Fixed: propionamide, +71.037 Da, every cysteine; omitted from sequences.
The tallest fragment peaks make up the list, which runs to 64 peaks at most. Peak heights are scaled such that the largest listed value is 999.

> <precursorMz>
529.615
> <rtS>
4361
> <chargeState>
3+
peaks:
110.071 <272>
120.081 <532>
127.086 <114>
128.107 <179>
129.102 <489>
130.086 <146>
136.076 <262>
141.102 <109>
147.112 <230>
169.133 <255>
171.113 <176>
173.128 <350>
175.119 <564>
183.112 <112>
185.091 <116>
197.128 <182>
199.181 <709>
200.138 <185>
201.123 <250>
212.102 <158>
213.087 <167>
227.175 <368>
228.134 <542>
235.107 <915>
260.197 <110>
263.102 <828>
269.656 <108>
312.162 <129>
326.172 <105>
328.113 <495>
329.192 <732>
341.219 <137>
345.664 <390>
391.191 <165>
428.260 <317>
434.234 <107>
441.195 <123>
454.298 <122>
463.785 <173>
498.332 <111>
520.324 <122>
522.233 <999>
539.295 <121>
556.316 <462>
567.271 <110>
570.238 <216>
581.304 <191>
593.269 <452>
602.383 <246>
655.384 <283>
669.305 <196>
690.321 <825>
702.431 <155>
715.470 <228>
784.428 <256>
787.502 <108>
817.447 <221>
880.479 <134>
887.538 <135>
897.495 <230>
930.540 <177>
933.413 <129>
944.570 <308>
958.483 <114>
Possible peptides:
1. LLLNLSENPAMTDR, probability 90%
Calculated monoisotopic mass: 1585.8134 Da | Bond coverage: 8 of 13 | Species: Bos taurus | Order not fixed by the main ion series: L3-N4, L5-S6, E7-N8, T12-D13
Fragment assignments:
ion	m/z
y1	175.119
a2	199.181
b2	227.175
LLN internal	341.219
y6(2+)	345.664
y3	391.191
b4	454.298
y4	522.233
y10(2+)	567.271
y5	593.269
y6	690.321
b8-NH3	880.479
b8	897.495
y8	933.413

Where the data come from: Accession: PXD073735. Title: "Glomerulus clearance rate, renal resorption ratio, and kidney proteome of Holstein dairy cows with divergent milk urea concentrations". The sample analysed here came from Bos taurus. The sample: strain: German Holstein; material: kidney cortex and medulla; medium: total mixed ration, 15% crude protein. Enzymatic digestion was performed using trypsin. The mass spectrometer used for acquisition was Q Exactive HF.